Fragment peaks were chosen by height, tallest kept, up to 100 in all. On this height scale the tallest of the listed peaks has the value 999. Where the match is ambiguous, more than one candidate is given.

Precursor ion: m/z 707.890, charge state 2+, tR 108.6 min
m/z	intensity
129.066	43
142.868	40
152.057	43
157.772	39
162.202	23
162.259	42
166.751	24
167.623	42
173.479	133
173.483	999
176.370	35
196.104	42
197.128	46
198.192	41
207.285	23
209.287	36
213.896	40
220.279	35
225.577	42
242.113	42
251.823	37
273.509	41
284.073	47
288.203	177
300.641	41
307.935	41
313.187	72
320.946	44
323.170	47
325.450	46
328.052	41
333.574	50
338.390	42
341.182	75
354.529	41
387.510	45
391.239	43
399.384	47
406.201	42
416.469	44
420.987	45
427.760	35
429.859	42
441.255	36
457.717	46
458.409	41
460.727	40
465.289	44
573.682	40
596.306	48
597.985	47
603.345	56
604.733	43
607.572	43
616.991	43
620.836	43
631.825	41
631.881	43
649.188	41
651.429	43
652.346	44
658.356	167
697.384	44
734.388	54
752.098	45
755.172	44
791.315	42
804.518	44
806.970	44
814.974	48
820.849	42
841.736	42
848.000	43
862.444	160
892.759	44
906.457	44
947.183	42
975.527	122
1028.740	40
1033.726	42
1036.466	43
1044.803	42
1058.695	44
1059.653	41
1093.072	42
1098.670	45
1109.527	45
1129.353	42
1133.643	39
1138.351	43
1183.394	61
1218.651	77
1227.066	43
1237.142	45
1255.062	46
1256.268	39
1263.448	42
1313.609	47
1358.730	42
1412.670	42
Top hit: VPGSVIQMVTDLR
Certainty: 0.99
Not ruled out: none found
Chemical formula: C61H107N17O19S; Theoretical neutral mass: 1413.7650 Da; Share of listed intensity explained: 18%; Cleavages seen: 8 of 12; Source protein: AAA+ ATPase domain-containing protein (CHLRE_13g603225v5, A0A2K3D1A4); Protein positions: 344-356; Species: Chlamydomonas reinhardtii; Stretches of unproven order: G3-S4, V9-D11, L12-R13
Fragment matches: 288.203: y(2)+ +LR; 603.345: y(5)+ +VTD; 734.388: y(6)+ +M; 862.444: y(7)+ +Q; 975.527: y(8)+ +I; 1218.651: y(11)+ +GSV; 658.356: y(12)++ +P; 197.128: b(2)+ +VP; 341.182: b(4)+ +GS; 323.170: b(4)-H2O+; 313.187: a(4)+

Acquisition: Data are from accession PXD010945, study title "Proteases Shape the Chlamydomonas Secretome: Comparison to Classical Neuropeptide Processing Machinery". The sample was sourced from Chlamydomonas reinhardtii. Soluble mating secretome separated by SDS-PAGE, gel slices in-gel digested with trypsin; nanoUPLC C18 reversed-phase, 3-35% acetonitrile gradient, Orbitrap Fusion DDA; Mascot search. Recorded for this sample: material: soluble secretome of mating gametes; extract: SDS-PAGE gel slice, tryptic digest. Protease: trypsin. Data were collected with HCD fragmentation on Orbitrap Fusion.